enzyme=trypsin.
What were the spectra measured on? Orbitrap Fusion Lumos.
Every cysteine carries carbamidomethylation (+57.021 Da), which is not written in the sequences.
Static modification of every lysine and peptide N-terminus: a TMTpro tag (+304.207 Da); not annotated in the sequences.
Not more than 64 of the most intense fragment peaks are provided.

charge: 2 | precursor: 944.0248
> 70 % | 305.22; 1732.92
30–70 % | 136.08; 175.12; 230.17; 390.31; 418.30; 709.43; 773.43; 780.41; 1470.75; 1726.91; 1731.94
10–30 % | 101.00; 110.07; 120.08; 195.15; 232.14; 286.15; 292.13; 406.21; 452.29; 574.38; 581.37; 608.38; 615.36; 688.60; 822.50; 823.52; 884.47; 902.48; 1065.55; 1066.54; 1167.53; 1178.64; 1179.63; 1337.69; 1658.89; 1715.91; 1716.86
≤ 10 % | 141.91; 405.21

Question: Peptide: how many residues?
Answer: Residues: 13.

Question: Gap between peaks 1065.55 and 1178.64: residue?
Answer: Spacing 113.09 -> leucine or isoleucine (L/I), residue mass 113.08.

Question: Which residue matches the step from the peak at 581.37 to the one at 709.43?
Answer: The gap comes to 128.06. The residue that fits is glutamine (Q), residue mass 128.06.

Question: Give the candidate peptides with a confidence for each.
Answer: IYQIYEGTAQIQR
Match probability: 0.99
Not ruled out: none in contention

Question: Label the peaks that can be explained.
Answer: 136.08 = imm Y, 175.12 = y1, 286.15 = y2-17, 305.22 = intact tag, 390.31 = a1, 418.30 = b1, 581.37 = b2, 615.36 = y5, 709.43 = b3, 773.43 = y7, 822.50 = b4, 884.47 = y8-18, 902.48 = y8, 1065.55 = y9, 1066.54 = y9 M+1, 1178.64 = y10

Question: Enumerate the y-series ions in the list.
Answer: y1, y5, y7, y8, y9 and y10.

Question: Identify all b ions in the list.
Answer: b1, b2, b3 and b4.

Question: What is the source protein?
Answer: Medium-chain specific acyl-CoA dehydrogenase, mitochondrial (Acadm, P45952), residues 396 to 408.

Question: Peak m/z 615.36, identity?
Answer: m/z 615.36 is identified as y5, representing the last 5 residues (AQIQR), charge 1+.